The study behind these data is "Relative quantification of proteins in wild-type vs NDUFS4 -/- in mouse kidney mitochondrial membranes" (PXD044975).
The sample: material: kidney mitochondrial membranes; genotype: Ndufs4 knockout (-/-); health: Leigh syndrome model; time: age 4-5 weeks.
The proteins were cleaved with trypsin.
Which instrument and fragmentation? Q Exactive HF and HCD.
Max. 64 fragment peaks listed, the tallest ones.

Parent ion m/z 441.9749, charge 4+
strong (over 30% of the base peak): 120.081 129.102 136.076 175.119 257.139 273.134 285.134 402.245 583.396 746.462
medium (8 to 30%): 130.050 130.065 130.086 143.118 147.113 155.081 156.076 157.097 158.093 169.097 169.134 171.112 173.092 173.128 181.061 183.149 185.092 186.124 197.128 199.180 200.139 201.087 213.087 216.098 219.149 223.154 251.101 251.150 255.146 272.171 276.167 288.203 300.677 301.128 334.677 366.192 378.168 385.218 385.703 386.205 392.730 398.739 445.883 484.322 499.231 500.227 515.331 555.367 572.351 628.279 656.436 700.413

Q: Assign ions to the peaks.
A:
  120.08 imm(F)
  158.09 y1-17
  175.12 y1
  257.14 a2
  285.13 b2
  288.20 y2
  366.19 b3-18
  385.22 y3-17
  402.25 y3
  499.23 b4
  515.33 y4
  572.35 y5
  628.28 b5
  700.41 y6

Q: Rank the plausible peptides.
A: HFVDEHGKDQGINIR
Reliability: very strong, 99%